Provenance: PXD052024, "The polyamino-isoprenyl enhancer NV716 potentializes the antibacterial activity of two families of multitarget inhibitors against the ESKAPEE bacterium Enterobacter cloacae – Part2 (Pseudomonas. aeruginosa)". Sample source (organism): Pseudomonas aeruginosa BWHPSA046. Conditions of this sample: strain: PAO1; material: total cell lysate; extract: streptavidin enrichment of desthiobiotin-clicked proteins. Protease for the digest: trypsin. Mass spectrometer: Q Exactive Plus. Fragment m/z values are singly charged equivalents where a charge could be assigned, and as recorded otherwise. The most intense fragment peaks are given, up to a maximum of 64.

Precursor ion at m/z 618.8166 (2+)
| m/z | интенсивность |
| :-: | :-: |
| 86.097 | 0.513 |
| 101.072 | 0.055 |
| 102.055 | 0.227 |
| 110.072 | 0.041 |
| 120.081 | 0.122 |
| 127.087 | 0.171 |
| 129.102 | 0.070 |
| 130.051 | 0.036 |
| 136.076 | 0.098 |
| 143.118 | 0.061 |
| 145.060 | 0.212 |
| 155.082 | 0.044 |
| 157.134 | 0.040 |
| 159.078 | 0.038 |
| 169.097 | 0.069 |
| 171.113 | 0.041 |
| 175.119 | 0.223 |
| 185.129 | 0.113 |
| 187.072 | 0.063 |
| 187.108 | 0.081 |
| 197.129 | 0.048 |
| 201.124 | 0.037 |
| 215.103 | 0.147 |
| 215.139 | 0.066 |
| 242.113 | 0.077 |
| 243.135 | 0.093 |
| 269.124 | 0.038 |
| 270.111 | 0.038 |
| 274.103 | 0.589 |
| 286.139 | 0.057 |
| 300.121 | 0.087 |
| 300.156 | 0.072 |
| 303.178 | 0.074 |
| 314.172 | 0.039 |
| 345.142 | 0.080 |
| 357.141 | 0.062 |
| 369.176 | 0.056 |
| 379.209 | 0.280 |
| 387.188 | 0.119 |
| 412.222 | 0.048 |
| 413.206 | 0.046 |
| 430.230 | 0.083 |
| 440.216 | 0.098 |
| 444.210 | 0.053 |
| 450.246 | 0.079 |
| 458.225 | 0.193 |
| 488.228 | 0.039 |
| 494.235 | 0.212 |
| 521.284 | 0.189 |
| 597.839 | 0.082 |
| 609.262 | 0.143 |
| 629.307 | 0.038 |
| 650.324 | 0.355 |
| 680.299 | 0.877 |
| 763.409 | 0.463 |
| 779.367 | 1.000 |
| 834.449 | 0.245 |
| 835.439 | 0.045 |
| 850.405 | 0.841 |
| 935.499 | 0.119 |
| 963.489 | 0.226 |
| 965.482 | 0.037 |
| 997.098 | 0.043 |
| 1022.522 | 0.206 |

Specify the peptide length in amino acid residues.
12 residues.

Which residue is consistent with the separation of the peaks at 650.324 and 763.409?
gap=113.085; residue=leucine or isoleucine (L/I); residue mass=113.084

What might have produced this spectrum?
1. VDSTAIEAFGAR: 99%

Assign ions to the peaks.
y1+ (175.119) | y3+ (303.178) | y4+ (450.246) | y5+ (521.284) | y6+ (650.324) | y7+ (763.409) | y8+ (834.449) | y9+ (935.499) | y10+ (1022.522) | b2+ (215.103) | a2+ (187.108) | int. AIE (314.172) | immonium L/I (86.097) | immonium E (102.055) | immonium F (120.081)

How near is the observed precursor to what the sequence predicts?
Referenced to the computed m/z of 618.8146, the error is +3.3 ppm.

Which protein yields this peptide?
Protein-glutamine gamma-glutamyltransferase (tgpA_2, A0A0F6UEU3), residues 146 to 157 (not unique: other genes encoding it, 3).

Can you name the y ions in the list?
y1, y3, y4, y5, y6, y7, y8, y9 and y10.

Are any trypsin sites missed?
It has none.